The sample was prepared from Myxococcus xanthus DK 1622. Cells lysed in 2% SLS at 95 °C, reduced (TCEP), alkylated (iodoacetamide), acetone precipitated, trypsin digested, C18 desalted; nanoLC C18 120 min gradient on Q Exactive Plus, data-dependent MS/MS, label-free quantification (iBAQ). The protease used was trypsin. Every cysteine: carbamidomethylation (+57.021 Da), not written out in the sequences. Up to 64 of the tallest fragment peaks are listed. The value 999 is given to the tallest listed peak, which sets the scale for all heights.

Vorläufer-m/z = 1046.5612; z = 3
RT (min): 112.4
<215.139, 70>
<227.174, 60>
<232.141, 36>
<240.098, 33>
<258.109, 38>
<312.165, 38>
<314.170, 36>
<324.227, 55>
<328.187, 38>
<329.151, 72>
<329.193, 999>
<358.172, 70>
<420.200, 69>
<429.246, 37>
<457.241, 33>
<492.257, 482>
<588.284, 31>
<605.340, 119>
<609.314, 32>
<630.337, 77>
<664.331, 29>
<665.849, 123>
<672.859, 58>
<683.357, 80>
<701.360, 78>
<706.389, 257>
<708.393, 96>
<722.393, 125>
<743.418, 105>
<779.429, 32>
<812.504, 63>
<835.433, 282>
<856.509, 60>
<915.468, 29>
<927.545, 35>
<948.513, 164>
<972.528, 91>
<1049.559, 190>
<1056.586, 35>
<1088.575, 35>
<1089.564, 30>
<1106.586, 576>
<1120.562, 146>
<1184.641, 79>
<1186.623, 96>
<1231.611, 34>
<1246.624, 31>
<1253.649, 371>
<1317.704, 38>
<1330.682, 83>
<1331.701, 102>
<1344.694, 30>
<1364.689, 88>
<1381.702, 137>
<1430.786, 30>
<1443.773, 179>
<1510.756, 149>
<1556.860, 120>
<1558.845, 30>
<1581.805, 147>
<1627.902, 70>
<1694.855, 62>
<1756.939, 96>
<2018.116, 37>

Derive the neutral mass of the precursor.
It is 3136.662 Da, since (m/z − 1.00728) × 3 gives that value.

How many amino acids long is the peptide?
The peptide has 30 residues.

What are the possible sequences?
  VGSGGVMLPNHAPLIIAEQFGTLETLYPGR, probability 0.90

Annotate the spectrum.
{"215.139": "int(TL)", "227.174": "int(LI)", "232.141": "y_2", "240.098": "int(EQ-18)", "258.109": "int(EQ)", "312.165": "y_3-17", "314.170": "int(IAE)", "324.227": "int(PLI)", "329.193": "y_3", "358.172": "b_5", "420.200": "int(PNHA)", "429.246": "a_6", "457.241": "b_6", "492.257": "y_4", "588.284": "b_7", "605.340": "y_5", "609.314": "b_13^2+", "630.337": "int(PNHAPL)", "665.849": "b_14^2+", "683.357": "b_8-18", "701.360": "b_8", "706.389": "y_6", "722.393": "b_15^2+", "835.433": "y_7", "948.513": "y_8", "1049.559": "y_9", "1088.575": "y_10-18", "1089.564": "y_10-17", "1106.586": "y_10", "1120.562": "b_12", "1253.649": "y_11", "1330.682": "b_14", "1364.689": "y_12-17", "1381.702": "y_12", "1443.773": "b_15", "1510.756": "y_13", "1556.860": "b_16", "1581.805": "y_14", "1627.902": "b_17", "1694.855": "y_15", "1756.939": "b_18", "2018.116": "y_18"}

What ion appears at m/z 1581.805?
The ion at m/z 1581.805 is y_14, corresponding to the last 14 residues (AEQFGTLETLYPGR), charge 1+.

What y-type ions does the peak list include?
y2, y3, y4, y5, y6, y7, y8, y9, y10, y11, y12, y13, y14, y15 and y18.